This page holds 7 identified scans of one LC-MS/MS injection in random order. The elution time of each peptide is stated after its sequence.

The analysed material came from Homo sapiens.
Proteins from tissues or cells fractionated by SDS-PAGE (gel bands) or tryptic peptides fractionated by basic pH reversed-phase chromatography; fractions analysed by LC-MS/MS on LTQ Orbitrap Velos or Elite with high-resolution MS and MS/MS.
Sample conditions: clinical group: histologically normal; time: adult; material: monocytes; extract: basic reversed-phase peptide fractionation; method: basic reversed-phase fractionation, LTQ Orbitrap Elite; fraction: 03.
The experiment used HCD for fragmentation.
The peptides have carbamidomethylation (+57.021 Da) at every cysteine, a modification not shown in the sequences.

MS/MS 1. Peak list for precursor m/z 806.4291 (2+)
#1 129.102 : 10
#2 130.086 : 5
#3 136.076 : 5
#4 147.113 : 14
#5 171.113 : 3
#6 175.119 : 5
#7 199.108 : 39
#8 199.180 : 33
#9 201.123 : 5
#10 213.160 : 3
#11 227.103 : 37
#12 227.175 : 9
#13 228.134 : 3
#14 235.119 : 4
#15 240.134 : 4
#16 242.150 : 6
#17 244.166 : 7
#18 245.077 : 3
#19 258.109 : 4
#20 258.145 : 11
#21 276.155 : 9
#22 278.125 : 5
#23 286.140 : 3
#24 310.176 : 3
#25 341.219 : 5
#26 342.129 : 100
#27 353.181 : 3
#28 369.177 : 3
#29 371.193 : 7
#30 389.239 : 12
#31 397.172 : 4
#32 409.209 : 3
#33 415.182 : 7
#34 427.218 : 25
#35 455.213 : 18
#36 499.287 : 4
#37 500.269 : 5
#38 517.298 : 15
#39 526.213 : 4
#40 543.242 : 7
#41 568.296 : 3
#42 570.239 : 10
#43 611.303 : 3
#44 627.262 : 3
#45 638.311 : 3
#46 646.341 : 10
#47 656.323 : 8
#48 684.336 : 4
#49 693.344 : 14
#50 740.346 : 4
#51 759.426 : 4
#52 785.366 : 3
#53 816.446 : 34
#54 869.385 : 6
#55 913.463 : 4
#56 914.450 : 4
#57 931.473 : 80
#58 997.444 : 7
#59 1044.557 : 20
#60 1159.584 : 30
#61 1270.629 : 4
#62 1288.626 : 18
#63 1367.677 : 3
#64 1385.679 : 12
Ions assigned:
m/z 342.129: PED internal
m/z 931.473: y8
m/z 199.108: PE-CO internal
m/z 227.103: PE internal
m/z 816.446: y7
m/z 199.180: a2
m/z 1159.584: y10
m/z 1044.557: y9
m/z 455.213: LPED internal
m/z 1288.626: y11
m/z 517.298: y4
m/z 693.344: y12(2+)
m/z 147.113: y1
m/z 1385.679: y12
m/z 389.239: y3
m/z 258.145: y2-H2O
m/z 570.239: PEDIN[Deamidated] internal
m/z 646.341: y5
m/z 129.102: y1-H2O
m/z 227.175: b2
m/z 276.155: y2
m/z 371.193: LEQ internal
m/z 415.182: N[Deamidated]GLE internal
m/z 242.150: QL internal
m/z 130.086: y1-NH3
m/z 500.269: y4-NH3
m/z 258.109: EQ internal
m/z 499.287: y4-H2O
m/z 914.450: y8-NH3
m/z 913.463: y8-H2O
m/z 759.426: y6
m/z 684.336: y12-H2O(2+)
m/z 1367.677: y12-H2O
m/z 171.113: GL internal
m/z 627.262: PEDIN[Deamidated]G internal
m/z 568.296: b5
m/z 286.140: IN[Deamidated]G internal
m/z 245.077: ED internal
m/z 353.181: LEQ-H2O internal
Interpretation: LLPEDIN[Deamidated]GLEQLEK
How sure: very strong, 99%
Elution time: 54.5 minutes

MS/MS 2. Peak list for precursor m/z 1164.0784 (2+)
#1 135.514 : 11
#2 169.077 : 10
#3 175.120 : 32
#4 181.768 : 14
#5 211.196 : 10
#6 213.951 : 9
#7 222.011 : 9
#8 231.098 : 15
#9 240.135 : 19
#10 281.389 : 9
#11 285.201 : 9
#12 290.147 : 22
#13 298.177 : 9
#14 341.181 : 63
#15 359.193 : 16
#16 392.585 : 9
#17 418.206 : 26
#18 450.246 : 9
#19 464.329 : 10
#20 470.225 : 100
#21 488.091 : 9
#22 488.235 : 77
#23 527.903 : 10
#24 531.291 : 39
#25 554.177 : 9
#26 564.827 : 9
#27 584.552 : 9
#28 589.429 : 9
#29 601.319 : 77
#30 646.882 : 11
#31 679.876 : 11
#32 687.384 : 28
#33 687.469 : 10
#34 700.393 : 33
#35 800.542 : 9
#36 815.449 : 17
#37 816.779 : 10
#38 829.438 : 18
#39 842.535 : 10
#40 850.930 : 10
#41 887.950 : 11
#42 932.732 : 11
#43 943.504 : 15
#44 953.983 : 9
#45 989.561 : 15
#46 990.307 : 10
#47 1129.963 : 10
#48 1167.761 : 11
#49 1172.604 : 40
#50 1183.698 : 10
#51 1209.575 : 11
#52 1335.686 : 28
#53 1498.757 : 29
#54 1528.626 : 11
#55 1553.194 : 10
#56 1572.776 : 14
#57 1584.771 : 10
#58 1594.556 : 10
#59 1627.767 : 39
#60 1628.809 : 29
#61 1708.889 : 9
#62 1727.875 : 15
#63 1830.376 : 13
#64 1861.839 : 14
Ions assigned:
m/z 470.225: b4-H2O
m/z 488.235: b4
m/z 601.319: b5
m/z 341.181: b3-H2O
m/z 1172.604: y10
m/z 1627.767: y13
m/z 531.291: y4
m/z 700.393: b6
m/z 175.120: y1
m/z 1498.757: y12
m/z 1335.686: y11
m/z 687.384: y6
m/z 418.206: y3
m/z 290.147: y2
m/z 240.135: b2-H2O
m/z 829.438: b7
m/z 815.449: y7
m/z 359.193: b3
m/z 943.504: y8
m/z 231.098: TE internal
Interpretation: [Carbamyl]-TLTELVEYYTQQQGVLQDR
How sure: very strong, 99%
Elution time: 82.7 minutes

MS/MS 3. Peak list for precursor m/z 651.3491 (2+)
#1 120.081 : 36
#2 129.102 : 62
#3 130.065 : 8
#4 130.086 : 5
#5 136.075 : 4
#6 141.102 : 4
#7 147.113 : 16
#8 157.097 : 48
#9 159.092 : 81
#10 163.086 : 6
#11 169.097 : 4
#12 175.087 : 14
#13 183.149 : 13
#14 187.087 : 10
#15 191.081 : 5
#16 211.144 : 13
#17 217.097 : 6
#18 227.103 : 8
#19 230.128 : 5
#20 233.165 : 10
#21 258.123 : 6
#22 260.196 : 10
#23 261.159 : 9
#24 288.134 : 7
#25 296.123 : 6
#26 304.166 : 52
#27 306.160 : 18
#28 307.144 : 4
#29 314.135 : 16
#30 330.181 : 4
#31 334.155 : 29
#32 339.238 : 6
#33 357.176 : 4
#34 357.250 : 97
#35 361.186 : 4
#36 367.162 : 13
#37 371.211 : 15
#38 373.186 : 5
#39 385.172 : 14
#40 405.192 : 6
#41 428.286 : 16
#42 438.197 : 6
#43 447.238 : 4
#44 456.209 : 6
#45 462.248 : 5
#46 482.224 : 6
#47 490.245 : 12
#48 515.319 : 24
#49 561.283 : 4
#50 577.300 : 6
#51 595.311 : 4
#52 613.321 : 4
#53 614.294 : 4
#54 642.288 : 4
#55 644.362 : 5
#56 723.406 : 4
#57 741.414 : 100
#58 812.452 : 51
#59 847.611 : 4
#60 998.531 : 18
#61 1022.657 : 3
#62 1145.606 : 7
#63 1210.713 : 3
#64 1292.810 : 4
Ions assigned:
m/z 741.414: y7
m/z 357.250: y3
m/z 159.092: immonium W
m/z 129.102: a1
m/z 304.166: b2
m/z 812.452: y8
m/z 157.097: b1
m/z 120.081: immonium F
m/z 334.155: FW internal
m/z 515.319: y5
m/z 998.531: y9
m/z 306.160: FW-CO internal
m/z 147.113: y1
m/z 314.135: PES internal
m/z 428.286: y4
m/z 371.211: y7(2+)
m/z 385.172: APES internal
m/z 183.149: PL-CO internal
m/z 211.144: PL internal
m/z 490.245: b3
m/z 260.196: y2
m/z 227.103: PE internal
m/z 1145.606: y10
m/z 405.192: FWA internal
m/z 482.224: PESAP internal
m/z 296.123: PES-H2O internal
m/z 258.123: WA internal
m/z 339.238: y3-H2O
m/z 644.362: y6
m/z 230.128: WA-CO internal
m/z 462.248: a3
m/z 130.086: y1-NH3
m/z 723.406: y7-H2O
m/z 595.311: PESAPL internal
m/z 141.102: AP-CO internal
m/z 561.283: b4
m/z 169.097: AP internal
Interpretation: [Carbamyl]-IFWAPESAPLK
How sure: very strong, 99%
Elution time: 71.2 minutes

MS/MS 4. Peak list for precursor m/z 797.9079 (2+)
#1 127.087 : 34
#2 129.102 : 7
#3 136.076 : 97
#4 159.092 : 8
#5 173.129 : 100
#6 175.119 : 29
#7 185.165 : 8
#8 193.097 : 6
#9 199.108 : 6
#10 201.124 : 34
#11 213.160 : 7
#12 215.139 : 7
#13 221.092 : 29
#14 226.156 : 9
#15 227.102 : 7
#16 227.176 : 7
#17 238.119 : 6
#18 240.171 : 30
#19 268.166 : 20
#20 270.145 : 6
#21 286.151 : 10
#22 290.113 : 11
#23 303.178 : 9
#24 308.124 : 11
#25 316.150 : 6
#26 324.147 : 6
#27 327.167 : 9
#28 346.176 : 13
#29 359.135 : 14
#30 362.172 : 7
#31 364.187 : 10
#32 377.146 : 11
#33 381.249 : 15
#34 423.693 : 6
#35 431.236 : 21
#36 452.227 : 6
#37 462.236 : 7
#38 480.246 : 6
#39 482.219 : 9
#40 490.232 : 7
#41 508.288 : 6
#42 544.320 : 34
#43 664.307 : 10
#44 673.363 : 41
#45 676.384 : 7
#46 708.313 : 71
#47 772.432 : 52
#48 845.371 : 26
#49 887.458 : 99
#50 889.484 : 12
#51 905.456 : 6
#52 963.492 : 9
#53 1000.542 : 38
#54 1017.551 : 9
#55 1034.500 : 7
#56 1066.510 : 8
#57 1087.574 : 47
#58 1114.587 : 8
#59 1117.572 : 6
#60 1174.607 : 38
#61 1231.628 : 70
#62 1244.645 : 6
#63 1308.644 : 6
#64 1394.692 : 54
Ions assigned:
m/z 173.129: a2
m/z 887.458: y7
m/z 136.076: immonium Y
m/z 1231.628: y11
m/z 1394.692: y12
m/z 772.432: y6
m/z 1087.574: y9
m/z 673.363: y5
m/z 1000.542: y8
m/z 1174.607: y10
m/z 201.124: b2
m/z 544.320: y4
m/z 221.092: YG internal
m/z 175.119: y1
m/z 431.236: y3
m/z 346.176: b3-H2O
m/z 308.124: YGS internal
m/z 290.113: YGS-H2O internal
m/z 286.151: y2-NH3
m/z 364.187: b3
m/z 303.178: y2
m/z 490.232: b5-H2O
m/z 193.097: YG-CO internal
m/z 316.150: SID internal
Interpretation: SIYGSSIDVELQQR
How sure: very strong, 99%
Elution time: 45.2 minutes

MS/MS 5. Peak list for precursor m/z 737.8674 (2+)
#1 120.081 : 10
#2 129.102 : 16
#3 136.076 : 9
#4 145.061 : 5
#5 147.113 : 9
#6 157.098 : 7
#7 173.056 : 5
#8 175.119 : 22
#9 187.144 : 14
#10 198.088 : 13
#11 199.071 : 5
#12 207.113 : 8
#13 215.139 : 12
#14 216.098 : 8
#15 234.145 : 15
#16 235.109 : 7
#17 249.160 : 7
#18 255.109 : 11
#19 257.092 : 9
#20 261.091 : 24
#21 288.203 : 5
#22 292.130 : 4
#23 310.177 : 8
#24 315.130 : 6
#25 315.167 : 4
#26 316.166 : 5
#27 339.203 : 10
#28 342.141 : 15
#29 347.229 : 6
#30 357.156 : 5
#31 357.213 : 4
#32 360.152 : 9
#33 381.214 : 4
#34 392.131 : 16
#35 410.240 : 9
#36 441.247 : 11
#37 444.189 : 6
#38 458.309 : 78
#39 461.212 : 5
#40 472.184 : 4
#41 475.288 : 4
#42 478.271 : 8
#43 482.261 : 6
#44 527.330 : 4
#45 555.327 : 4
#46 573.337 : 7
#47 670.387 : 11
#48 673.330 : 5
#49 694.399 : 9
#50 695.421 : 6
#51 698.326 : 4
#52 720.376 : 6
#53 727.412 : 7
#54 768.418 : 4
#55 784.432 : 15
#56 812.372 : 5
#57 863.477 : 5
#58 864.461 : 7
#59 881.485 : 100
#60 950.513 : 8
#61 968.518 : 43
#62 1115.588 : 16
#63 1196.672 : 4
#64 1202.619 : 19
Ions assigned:
m/z 881.485: y9
m/z 458.309: y4
m/z 968.518: y10
m/z 175.119: y1
m/z 1202.619: y12
m/z 1115.588: y11
m/z 342.141: b4-H2O
m/z 784.432: y8
m/z 198.088: SQ-H2O internal
m/z 255.109: b3-H2O
m/z 441.247: y9(2+)
m/z 670.387: y6
m/z 120.081: immonium F
m/z 360.152: b4
m/z 216.098: SQ internal
m/z 207.113: SF-CO internal
m/z 950.513: y10-H2O
m/z 864.461: y9-NH3
m/z 235.109: SF internal
m/z 573.337: y5
m/z 727.412: y7
m/z 288.203: y2
m/z 173.056: N[Deamidated]G internal
m/z 145.061: b2
Interpretation: GSQSFSPGGPN[Deamidated]GIIR
How sure: very strong, 99%
Elution time: 35.2 minutes

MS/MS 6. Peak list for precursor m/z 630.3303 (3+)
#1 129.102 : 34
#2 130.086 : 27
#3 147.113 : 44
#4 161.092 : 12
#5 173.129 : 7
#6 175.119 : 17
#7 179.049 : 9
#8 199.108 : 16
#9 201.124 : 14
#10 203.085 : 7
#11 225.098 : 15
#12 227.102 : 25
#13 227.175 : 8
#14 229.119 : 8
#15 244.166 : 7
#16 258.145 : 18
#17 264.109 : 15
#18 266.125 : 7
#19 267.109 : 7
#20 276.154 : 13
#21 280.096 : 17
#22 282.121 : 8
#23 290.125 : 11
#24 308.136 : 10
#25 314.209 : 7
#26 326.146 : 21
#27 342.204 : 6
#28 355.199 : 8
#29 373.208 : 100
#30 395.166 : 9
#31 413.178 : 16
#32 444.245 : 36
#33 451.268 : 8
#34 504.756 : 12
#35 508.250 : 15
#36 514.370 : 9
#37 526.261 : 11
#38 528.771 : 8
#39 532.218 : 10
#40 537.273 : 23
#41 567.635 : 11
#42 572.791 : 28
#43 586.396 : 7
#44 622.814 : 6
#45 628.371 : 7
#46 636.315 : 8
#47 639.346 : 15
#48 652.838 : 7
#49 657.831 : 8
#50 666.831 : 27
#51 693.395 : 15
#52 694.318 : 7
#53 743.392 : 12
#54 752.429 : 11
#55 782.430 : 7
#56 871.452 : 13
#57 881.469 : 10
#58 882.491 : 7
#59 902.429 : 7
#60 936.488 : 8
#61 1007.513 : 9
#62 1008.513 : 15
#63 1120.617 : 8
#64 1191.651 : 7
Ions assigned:
m/z 373.208: y3
m/z 147.113: y1
m/z 444.245: y4
m/z 129.102: y1-H2O
m/z 666.831: b12(2+)
m/z 130.086: y1-NH3
m/z 227.102: PE internal
m/z 326.146: b3
m/z 258.145: y2-H2O
m/z 199.108: PE-CO internal
m/z 413.178: b4
m/z 508.250: b5-H2O
m/z 225.098: HS internal
m/z 639.346: b6
m/z 1008.513: y9
m/z 201.124: SL internal
m/z 276.154: y2
m/z 871.452: y8
m/z 504.756: y9(2+)
m/z 743.392: y7
m/z 161.092: a2
m/z 752.429: b7
m/z 526.261: b5
m/z 567.635: y15(3+)
m/z 881.469: b8
m/z 308.136: b3-H2O
m/z 395.166: b4-H2O
m/z 355.199: y3-H2O
m/z 451.268: HSLL internal
m/z 227.175: LL internal
m/z 657.831: b12-H2O(2+)
m/z 628.371: y6
m/z 782.430: y14(2+)
m/z 267.109: EH internal
m/z 314.209: SLL internal
m/z 266.125: HQ internal
m/z 173.129: SL-CO internal
Interpretation: STHSLLLEHQDAIAPEK
How sure: very strong, 99%
Elution time: 27.0 minutes

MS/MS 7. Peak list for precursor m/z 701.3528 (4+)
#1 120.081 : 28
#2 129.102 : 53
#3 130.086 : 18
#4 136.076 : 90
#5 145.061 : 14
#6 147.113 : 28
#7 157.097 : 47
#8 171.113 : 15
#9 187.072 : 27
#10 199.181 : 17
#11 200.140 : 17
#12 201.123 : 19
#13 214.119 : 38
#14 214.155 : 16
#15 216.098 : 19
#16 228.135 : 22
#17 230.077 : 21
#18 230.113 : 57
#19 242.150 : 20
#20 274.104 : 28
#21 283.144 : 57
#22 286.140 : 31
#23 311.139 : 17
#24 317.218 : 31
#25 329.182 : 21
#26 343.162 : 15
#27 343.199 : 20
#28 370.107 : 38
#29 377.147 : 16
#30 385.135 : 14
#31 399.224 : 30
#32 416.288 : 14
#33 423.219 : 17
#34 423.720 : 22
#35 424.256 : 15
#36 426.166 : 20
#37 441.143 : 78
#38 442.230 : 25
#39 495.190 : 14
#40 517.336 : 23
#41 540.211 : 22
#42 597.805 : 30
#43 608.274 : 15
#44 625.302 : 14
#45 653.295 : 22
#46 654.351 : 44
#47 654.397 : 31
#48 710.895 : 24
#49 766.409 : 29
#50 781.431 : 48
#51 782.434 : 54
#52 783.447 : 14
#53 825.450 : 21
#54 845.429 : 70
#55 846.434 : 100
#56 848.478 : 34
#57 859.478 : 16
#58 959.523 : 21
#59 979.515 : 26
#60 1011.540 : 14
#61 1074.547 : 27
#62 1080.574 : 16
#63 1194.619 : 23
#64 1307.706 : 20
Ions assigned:
m/z 136.076: immonium Y
m/z 283.144: a2
m/z 129.102: y1-H2O
m/z 654.351: y12(2+)
m/z 848.478: y8
m/z 286.140: GEV internal
m/z 317.218: y3
m/z 654.397: y6
m/z 597.805: y11(2+)
m/z 766.409: y14-NH3(2+)
m/z 147.113: y1
m/z 120.081: immonium F
m/z 274.104: SGE internal
m/z 979.515: y9
m/z 710.895: y13(2+)
m/z 1194.619: y11
m/z 517.336: y5
m/z 653.295: b5
m/z 540.211: b4
m/z 329.182: LQS internal
m/z 825.450: y15(2+)
m/z 343.199: TQL internal
m/z 426.166: b3
m/z 1307.706: y12
m/z 130.086: y1-NH3
m/z 311.139: b2
m/z 1080.574: y10
m/z 377.147: FDN internal
m/z 343.162: DNL internal
m/z 625.302: a5
m/z 1011.540: y19(2+)
m/z 416.288: y4
Interpretation: YFDNLQSGEVTQLLNTMGHHTVGLK
How sure: very strong, 99%
Elution time: 64.9 minutes